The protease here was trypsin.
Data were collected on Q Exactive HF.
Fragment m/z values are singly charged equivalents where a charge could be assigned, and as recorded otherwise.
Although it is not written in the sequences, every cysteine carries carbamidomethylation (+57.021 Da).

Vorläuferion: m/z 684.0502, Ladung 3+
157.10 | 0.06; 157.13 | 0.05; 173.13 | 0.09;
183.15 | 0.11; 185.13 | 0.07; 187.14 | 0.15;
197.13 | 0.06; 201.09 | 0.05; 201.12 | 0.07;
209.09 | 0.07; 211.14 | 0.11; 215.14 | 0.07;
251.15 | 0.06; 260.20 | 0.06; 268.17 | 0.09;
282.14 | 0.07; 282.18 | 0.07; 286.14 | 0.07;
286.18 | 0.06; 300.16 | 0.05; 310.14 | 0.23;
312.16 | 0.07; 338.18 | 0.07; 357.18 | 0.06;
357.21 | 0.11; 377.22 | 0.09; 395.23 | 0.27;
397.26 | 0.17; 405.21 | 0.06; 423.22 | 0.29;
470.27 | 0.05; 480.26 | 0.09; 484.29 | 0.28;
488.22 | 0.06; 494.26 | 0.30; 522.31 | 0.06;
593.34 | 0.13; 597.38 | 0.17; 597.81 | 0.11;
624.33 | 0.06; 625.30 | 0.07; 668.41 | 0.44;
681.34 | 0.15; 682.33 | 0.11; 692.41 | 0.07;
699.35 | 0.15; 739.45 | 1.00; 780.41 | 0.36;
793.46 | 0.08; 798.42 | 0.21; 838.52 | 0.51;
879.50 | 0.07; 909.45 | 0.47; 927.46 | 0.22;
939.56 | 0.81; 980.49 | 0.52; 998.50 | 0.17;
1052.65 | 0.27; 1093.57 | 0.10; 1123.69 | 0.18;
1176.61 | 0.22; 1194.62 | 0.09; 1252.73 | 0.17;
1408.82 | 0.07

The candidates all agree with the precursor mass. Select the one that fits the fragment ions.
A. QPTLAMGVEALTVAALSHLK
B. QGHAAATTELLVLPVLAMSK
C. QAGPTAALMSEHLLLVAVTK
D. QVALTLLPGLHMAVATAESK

(A)
Totals of matched b and y ions: 16 for A, 3 for B, 0 for C and 0 for D.

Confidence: 99%
Labelled peaks:
157.10  int(GV)
157.13  int(LA-CO)
173.13  int(TV-CO)
185.13  int(LA)
187.14  int(TL-CO)
197.13  int(TL-H2O)
201.09  int(EA)
201.12  int(TV)
209.09  b2-NH3
215.14  int(TL)
251.15  int(HL)
260.20  y2
268.17  int(TLA-H2O)
282.14  int(VEA-H2O)
286.14  int(GVE)
286.18  int(TLA)
300.16  int(VEA)
310.14  b3-NH3
338.18  int(LSH)
357.18  int(GVEA)
397.26  y3
423.22  b4-NH3
484.29  y4
494.26  b5-NH3
597.38  y5
625.30  b6-NH3
668.41  y6
681.34  b7-H2O
682.33  b7-NH3
699.35  b7
739.45  y7
780.41  b8-H2O
798.42  b8
838.52  y8
909.45  b9-H2O
927.46  b9
939.56  y9
980.49  b10-H2O
998.50  b10
1052.65  y10
1093.57  b11-H2O
1123.69  y11
1194.62  b12-H2O
1252.73  y12
1408.82  y14